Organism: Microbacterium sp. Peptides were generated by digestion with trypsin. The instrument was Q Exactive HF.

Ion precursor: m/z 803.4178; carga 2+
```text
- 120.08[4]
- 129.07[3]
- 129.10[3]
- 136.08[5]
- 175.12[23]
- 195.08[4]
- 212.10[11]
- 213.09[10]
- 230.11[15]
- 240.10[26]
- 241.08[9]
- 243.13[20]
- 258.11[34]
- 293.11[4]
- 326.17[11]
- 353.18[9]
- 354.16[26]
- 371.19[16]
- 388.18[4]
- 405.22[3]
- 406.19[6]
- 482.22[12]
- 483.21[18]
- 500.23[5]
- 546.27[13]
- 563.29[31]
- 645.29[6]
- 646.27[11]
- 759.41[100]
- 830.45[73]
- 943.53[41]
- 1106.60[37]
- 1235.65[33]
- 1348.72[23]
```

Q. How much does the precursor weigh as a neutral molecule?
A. Applying (m/z − 1.00728) × 2 yields 1604.821 Da.

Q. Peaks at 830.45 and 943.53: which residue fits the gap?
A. gap=113.08; residue=leucine or isoleucine (L/I); residue mass=113.08

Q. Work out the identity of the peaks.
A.
175.12: y1 +R
563.29: y4 +PYQ
759.41: y6 +PV
830.45: y7 +A
943.53: y8 +L
1106.60: y9 +Y
1235.65: y10 +E
1348.72: y11 +I
258.11: b2 +QE
371.19: b3 +I
500.23: b4 +E
546.27: y4-17
240.10: b2-18
241.08: b2-17
353.18: b3-18
354.16: b3-17
482.22: b4-18
483.21: b4-17
645.29: b5-18
646.27: b5-17
230.11: a2
243.13: EI internal
293.11: EY internal
388.18: IEY-18 internal
406.19: IEY internal
136.08: Y immonium

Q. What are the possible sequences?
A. QEIEYLAPVPYQR
Confidence: 0.99

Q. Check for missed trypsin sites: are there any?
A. Missed cleavages: none.